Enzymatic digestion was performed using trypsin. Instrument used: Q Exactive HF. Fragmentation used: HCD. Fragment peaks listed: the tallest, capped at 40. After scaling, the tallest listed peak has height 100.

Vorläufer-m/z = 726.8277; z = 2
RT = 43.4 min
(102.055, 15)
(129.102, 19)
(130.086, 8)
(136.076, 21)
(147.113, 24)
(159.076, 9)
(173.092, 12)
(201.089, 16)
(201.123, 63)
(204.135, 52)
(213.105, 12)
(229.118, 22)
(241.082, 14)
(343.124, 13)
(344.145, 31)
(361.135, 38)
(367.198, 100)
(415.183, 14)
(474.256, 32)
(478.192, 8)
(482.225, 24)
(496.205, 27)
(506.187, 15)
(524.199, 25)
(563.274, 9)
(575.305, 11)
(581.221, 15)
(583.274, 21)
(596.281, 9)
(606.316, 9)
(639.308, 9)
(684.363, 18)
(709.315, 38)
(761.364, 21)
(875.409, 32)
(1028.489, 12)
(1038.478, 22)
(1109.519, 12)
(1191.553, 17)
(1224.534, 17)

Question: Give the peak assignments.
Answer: 147.113 is y1 +K, 474.256 is y4 +PTE, 575.305 is y5 +T, 761.364 is y7 +GE, 875.409 is y8 +N, 1038.478 is y9 +Y, 1109.519 is y10 +A, 1224.534 is y11 +N[+0.9840], 229.118 is b2 +DI, 344.145 is b3 +N[+0.9840], 415.183 is b4 +A, 129.102 is y1-H2O, 130.086 is y1-NH3, 201.123 is a2, 102.055 is immonium E, 136.076 is immonium Y

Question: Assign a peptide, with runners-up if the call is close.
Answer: DIN[+0.9840]AYNGETPTEK
Estimated confidence: 0.99

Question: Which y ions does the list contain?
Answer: y1, y4, y5, y7, y8, y9, y10 and y11.